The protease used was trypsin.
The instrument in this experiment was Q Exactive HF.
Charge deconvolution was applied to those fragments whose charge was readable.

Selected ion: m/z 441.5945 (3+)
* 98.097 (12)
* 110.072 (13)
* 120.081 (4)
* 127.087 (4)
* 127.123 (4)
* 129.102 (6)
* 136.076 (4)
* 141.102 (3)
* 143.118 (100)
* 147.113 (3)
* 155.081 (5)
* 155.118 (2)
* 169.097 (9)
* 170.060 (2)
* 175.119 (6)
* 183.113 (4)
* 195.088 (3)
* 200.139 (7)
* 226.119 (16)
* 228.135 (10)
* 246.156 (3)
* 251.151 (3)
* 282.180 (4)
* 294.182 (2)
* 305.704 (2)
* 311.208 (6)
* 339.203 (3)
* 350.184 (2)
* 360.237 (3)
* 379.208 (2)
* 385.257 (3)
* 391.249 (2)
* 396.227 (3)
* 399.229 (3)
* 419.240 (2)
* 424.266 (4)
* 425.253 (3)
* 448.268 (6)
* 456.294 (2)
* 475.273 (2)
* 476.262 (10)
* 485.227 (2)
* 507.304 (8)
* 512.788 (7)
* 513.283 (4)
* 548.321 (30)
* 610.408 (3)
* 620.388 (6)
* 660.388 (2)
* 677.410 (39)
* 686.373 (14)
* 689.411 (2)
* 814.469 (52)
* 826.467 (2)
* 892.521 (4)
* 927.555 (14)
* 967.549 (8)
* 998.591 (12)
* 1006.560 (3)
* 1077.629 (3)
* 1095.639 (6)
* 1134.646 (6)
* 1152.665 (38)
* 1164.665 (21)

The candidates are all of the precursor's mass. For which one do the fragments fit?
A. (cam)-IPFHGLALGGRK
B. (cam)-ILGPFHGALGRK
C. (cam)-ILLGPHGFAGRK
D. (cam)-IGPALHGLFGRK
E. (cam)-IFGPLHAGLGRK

D
b and y ions that find a matching peak: 3 for A, 3 for B, 4 for C, 13 for D and 3 for E.

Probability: 0.85
Marked peaks:
110.072 → immonium H
120.081 → immonium F
127.087 → internal GP-CO
129.102 → y1-H2O+
141.102 → internal PA-CO
143.118 → a1+
147.113 → y1+
155.081 → internal GP
169.097 → internal PA
195.088 → internal HG
200.139 → a2+
226.119 → internal GPA
228.135 → b2+
251.151 → internal LH
282.180 → internal PAL
339.203 → internal GPAL
360.237 → y3+
379.208 → internal ALHG
396.227 → b4+
399.229 → y7-NH3++
419.240 → internal PALH
476.262 → internal PALHG
507.304 → y4+
548.321 → y10++
620.388 → y5+
660.388 → y6-NH3+
677.410 → y6+
814.469 → y7+
927.555 → y8+
998.591 → y9+
1095.639 → y10+
1152.665 → y11+